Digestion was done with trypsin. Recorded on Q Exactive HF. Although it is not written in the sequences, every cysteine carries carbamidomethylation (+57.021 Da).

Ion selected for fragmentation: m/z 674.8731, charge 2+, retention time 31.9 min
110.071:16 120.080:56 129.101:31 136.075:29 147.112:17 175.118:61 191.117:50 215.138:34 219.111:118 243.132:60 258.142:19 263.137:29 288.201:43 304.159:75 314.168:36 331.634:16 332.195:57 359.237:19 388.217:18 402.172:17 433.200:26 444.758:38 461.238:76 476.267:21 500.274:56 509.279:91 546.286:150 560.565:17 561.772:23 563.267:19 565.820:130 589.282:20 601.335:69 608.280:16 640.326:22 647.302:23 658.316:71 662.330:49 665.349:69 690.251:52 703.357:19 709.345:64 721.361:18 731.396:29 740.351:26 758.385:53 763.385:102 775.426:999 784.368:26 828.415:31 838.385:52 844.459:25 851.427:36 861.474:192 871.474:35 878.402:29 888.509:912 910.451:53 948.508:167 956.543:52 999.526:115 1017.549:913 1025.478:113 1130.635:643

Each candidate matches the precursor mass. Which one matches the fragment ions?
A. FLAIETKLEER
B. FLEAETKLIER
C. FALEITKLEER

Which one? C, FALEITKLEER. Match counts for b and y ions: 10 for A, 6 for B and 16 for C.

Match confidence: 99%
Fragment matches:
y6	775.426
y8	1017.549
y7	888.509
y9	1130.635
y4	546.286
y9++	565.820
b2	219.111
y8++	509.279
b4	461.238
y2	304.159
y10++	601.335
y1	175.118
int LE	243.132
b3	332.195
y8-H2O++	500.274
immonium F	120.080
a2	191.117
y7++	444.758
int ALE	314.168
y7-NH3	871.474
int IT	215.138
y3	433.200
y6++	388.217